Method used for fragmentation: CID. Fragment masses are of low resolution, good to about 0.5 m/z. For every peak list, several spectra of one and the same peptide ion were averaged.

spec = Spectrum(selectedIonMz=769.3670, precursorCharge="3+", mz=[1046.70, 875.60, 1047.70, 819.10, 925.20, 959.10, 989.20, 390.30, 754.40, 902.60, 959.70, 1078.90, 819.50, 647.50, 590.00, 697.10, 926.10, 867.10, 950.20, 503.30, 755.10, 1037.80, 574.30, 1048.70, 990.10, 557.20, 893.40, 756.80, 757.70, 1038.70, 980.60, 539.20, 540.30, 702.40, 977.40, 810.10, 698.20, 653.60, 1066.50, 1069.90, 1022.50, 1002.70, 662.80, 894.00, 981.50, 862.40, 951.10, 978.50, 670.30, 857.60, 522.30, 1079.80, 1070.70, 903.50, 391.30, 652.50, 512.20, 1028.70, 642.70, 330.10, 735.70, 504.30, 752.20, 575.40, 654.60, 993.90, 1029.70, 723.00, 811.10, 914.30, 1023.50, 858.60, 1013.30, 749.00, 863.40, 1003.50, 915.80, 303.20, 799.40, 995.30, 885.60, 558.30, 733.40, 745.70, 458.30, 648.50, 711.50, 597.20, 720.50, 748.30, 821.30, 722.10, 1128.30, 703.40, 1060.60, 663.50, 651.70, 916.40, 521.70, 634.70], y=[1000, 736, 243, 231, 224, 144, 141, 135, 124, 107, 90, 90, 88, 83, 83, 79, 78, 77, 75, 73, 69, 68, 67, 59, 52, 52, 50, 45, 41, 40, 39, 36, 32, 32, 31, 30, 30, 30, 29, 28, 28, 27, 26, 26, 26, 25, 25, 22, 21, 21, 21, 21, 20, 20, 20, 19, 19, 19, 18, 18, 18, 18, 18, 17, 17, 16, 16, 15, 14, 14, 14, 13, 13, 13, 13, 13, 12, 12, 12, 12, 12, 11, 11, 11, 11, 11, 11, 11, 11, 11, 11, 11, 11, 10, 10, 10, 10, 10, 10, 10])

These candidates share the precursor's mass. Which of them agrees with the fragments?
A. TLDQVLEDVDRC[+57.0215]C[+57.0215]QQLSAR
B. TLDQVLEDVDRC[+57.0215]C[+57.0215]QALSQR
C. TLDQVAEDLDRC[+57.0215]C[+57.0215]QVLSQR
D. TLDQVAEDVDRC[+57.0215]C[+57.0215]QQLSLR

TLDQVLEDVDRC[+57.0215]C[+57.0215]QALSQR, candidate B. The number of matched b and y ions is 26 for A, 32 for B, 15 for C and 9 for D.

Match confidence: 99%
Fragment ions: y_3 390.30, y_3 iso1 391.30, y_4 503.30, y_4 iso1 504.30, b_5-H2O 539.20, b_5 557.20, b_5 iso1 558.30, y_5 574.30, y_5 iso1 575.40, y_9++ 590.00, y_10++ 647.50, b_6 670.30, y_11++ 697.10, y_6 702.40, y_6 iso1 703.40, y_12++ 754.40, y_13++ 819.10, y_7 862.40, y_7 iso1 863.40, y_14++ 875.60, b_15++ 902.60, y_15++ 925.20, b_16++ 959.10, y_16++ 989.20, b_17++ 1002.70, y_8 1022.50, y_8 iso1 1023.50, y_17++ 1046.70, b_18++ 1066.50